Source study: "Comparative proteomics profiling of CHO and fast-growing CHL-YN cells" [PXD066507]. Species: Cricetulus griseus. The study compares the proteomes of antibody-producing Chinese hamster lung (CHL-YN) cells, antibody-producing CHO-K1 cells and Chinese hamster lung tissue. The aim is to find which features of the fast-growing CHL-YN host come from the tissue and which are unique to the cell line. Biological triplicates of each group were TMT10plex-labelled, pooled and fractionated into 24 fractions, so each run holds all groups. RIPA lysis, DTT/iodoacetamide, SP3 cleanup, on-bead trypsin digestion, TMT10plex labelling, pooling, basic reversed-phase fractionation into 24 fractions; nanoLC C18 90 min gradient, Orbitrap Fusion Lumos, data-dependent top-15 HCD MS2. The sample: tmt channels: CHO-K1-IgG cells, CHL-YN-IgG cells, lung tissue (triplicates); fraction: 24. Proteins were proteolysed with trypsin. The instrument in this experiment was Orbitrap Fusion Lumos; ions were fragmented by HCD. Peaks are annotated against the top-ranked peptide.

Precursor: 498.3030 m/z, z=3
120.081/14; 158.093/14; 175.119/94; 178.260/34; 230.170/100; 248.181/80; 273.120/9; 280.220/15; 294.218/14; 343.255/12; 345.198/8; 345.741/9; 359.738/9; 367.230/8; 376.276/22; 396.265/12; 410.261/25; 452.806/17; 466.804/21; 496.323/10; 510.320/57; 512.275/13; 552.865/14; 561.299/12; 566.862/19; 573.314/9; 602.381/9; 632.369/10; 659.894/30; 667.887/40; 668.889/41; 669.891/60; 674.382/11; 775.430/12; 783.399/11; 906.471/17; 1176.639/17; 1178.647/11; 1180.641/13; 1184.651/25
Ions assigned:
ion	m/z
tag ion	230.170
y1	175.119
b5(2+)	510.320
b8(2+)	659.894
b3(2+)	410.261
b4(2+)	466.804
b6(2+)	566.862
y8	906.471
b1(2+)	294.218
y1-NH3	158.093
y5	561.299
y7	775.430
y6	674.382
b7(2+)	602.381
y2-NH3	273.120
b2(2+)	359.738
First choice: [+229.1629]-K[+229.1629]MTLSLADR
How sure: 99%
PTMs: a TMT 6/10/11-plex tag on the N-terminus and a TMT 6/10/11-plex tag on K1
Calculated mass: 1491.8849 Da
Cleavages seen: 8 of 8
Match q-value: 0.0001
Measured neutral mass: 1491.887 Da